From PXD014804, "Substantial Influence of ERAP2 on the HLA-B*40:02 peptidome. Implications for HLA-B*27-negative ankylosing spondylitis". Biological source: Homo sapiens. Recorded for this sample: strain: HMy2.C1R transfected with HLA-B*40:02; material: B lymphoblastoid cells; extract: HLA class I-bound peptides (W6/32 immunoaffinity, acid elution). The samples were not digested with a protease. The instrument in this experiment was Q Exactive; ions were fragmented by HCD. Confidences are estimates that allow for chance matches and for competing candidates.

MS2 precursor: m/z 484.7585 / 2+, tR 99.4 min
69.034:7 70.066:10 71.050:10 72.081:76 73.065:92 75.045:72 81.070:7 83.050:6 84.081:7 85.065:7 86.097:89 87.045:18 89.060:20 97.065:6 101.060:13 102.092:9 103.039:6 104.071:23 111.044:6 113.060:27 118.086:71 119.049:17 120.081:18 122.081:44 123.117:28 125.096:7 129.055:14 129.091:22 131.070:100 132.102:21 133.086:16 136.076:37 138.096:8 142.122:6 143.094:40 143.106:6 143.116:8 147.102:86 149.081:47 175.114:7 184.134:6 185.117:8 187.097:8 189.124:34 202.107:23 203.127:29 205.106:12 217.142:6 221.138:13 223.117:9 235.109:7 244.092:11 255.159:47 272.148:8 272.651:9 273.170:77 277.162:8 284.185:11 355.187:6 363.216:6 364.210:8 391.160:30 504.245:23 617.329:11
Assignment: NEFILYAV - probable
Theoretical neutral mass: 967.5015 Da
Error: +1.0 ppm
Intensity explained: 26%
From protein: Sortilin-related receptor (SORL1, Q92673)
Position in protein: 758-765
Measured neutral mass: 967.502 Da
Residues whose order the peaks leave open: N1-E2
What each peak is: 72.081 (imm(V)) | 86.097 (imm(L/I)) | 118.086 (y1) | 120.081 (imm(F)) | 136.076 (imm(Y)) | 189.124 (y2) | 244.092 (b2) | 391.160 (b3) | 504.245 (b4) | 617.329 (b5)